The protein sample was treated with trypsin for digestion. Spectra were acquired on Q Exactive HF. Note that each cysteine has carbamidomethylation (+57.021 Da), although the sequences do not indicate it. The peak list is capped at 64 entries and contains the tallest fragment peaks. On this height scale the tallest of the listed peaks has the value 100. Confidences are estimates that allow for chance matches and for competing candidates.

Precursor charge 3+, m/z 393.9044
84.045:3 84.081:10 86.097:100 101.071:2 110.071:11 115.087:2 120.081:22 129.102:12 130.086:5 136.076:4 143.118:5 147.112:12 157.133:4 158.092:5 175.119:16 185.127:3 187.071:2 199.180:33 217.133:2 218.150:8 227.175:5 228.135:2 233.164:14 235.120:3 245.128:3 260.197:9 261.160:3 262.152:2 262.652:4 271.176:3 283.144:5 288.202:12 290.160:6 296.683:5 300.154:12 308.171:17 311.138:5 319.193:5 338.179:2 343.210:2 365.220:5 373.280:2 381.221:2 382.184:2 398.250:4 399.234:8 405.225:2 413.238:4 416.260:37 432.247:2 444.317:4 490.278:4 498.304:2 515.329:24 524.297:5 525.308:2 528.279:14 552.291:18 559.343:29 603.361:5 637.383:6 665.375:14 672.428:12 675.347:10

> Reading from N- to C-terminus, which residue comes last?
R, that is, arginine.

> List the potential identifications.
GIHPFIVQLR (prob. 99%)

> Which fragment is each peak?
* 175.119 = y1
* 288.202 = y2
* 416.260 = y3
* 515.329 = y4
* 308.171 = b3
* 405.225 = b4
* 552.291 = b5
* 665.375 = b6
* 158.092 = y1-NH3
* 271.176 = y2-NH3
* 398.250 = y3-H2O
* 399.234 = y3-NH3
* 498.304 = y4-NH3
* 290.160 = b3-H2O
* 143.118 = a2
* 524.297 = a5
* 637.383 = a6
* 217.133 = int. PF-CO
* 228.135 = int. VQ
* 233.164 = int. FI-CO
* 235.120 = int. HP
* 245.128 = int. PF
* 261.160 = int. FI
* 382.184 = int. HPF
* 84.045 = imm(Q-NH3)
* 86.097 = imm(L/I)
* 101.071 = imm(Q)
* 110.071 = imm(H)
* 120.081 = imm(F)
Probably mixed in: LIDALLK, charge 2, m/z 393.26; its peaks: y1 147.112, b2 227.175, y2 260.197, y3 373.280, b4 413.238, y4 444.317, y5 559.343, y6 672.428